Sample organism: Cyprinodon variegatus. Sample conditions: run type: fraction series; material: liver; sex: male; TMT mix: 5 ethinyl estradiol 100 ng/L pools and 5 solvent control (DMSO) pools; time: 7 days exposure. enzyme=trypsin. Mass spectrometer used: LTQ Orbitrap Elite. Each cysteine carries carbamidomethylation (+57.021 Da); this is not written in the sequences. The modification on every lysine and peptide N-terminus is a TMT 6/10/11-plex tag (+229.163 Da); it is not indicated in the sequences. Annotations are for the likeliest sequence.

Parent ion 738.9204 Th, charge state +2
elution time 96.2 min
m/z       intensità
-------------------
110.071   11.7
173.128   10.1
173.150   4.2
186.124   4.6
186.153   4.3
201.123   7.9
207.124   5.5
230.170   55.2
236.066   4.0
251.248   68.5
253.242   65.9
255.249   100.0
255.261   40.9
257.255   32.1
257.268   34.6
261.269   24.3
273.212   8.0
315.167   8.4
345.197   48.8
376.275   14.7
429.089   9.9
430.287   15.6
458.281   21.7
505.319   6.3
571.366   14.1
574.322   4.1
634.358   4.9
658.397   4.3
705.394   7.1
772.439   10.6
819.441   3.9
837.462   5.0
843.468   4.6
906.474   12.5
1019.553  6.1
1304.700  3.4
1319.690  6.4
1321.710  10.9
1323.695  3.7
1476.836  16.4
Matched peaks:
* 376.28 = y1
* 505.32 = y2
* 634.36 = y3
* 705.39 = y4
* 819.44 = y5
* 906.47 = y6
* 1019.55 = y7
* 345.20 = b1
* 458.28 = b2
* 571.37 = b3
* 658.40 = b4
* 772.44 = b5
* 843.47 = b6
* 430.29 = a2
* 1476.84 = precursor
* 315.17 = int. LSN
* 230.17 = whole tag
Likeliest peptide: DILSNAEEK (very high)
Modified residues: only the fixed ones
Matched intensity: 35%